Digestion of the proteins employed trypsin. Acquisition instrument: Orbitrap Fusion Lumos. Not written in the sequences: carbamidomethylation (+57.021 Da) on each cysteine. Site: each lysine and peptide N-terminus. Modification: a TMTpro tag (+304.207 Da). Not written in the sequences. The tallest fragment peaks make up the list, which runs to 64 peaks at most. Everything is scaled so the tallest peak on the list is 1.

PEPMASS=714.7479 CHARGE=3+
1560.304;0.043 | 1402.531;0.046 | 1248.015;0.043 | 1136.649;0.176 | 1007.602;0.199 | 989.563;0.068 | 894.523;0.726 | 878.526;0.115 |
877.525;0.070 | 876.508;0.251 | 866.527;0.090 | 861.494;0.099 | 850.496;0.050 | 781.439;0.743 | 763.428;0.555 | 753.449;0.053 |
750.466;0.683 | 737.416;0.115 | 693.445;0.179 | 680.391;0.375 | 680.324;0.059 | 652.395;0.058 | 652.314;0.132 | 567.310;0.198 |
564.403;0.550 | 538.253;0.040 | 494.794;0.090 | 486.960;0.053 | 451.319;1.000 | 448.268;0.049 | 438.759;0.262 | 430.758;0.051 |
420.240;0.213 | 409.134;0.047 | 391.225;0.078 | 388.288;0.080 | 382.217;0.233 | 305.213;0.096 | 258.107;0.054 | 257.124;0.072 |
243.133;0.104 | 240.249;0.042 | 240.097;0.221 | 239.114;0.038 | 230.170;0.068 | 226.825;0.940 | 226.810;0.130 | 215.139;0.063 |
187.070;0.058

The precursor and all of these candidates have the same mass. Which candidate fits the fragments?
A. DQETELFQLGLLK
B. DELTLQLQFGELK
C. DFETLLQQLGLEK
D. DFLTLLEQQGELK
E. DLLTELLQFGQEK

Answer: D
b and y ions that find a matching peak: 3 for A, 7 for B, 5 for C, 12 for D and 3 for E.

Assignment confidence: almost certain, 99%
Marked peaks:
m/z 451.319: y1
m/z 564.403: y2
m/z 693.445: y3
m/z 750.466: y4
m/z 878.526: y5
m/z 420.240: b1
m/z 567.310: b2
m/z 680.391: b3
m/z 781.439: b4
m/z 894.523: b5
m/z 1007.602: b6
m/z 1136.649: b7
m/z 861.494: y5-NH3
m/z 430.758: y5-H2O^2
m/z 989.563: y6-NH3
m/z 494.794: y6-H2O^2
m/z 763.428: b4-H2O
m/z 876.508: b5-H2O
m/z 652.395: a3
m/z 753.449: a4
m/z 866.527: a5
m/z 187.070: internal GE
m/z 215.139: internal LT
m/z 240.097: internal EQ-H2O
m/z 243.133: internal LE
m/z 257.124: internal QQ
m/z 258.107: internal EQ
m/z 305.213: tag ion